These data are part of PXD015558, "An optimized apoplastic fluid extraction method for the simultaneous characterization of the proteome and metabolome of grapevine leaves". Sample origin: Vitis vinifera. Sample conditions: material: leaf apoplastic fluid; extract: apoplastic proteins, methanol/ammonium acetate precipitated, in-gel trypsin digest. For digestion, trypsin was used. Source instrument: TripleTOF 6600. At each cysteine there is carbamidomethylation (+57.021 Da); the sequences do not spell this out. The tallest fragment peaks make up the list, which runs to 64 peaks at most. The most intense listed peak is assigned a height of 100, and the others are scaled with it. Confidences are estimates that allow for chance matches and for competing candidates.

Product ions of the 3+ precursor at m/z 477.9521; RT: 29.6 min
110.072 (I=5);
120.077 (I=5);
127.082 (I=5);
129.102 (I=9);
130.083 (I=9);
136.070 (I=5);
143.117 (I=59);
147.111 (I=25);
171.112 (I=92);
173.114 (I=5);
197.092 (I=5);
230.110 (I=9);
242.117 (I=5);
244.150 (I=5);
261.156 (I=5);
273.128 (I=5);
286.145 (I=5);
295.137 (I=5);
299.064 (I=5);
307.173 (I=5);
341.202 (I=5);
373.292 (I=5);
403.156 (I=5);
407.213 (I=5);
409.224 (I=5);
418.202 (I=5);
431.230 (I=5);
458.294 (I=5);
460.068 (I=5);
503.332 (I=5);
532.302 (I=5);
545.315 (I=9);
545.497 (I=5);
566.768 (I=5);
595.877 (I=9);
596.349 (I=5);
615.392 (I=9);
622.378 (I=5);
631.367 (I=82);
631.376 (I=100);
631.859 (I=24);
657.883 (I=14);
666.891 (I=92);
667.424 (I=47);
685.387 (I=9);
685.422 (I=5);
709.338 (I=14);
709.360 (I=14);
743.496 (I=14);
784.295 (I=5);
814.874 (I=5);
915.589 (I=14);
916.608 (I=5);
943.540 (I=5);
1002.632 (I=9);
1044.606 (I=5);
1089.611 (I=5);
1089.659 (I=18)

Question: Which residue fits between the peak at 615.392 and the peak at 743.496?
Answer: Gap: 128.104 | Match: lysine (K) | Residue mass: 128.095

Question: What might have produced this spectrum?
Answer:
#1 VAATSSTAKLELLK, probability 0.99

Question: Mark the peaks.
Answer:
- y1, 147.11
- y3, 373.29
- y5, 615.39
- y6, 743.50
- y8, 915.59
- y8 2+, 458.29
- y9, 1002.63
- y10, 1089.66
- y10 2+, 545.32
- y11 2+, 595.88
- y12 2+, 631.38
- y13 2+, 666.89
- b2, 171.11
- b9 2+, 409.22
- y1-H2O, 129.10
- y1-NH3, 130.08
- y12-H2O 2+, 622.38
- y13-H2O 2+, 657.88
- a2, 143.12

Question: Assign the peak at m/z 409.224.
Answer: The signal at m/z 409.224 corresponds to b9 2+, namely the first 9 residues (VAATSSTAK), charge 2+.

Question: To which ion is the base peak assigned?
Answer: Ion y12 2+ is the peak at m/z 631.376: the last 12 residues (ATSSTAKLELLK), charge 2+.

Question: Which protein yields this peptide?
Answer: Pterin-binding domain-containing protein (VitviT2T_000717, A0ABY9BDK2), residues 247 to 260 (not unique: other genes encoding it, 1).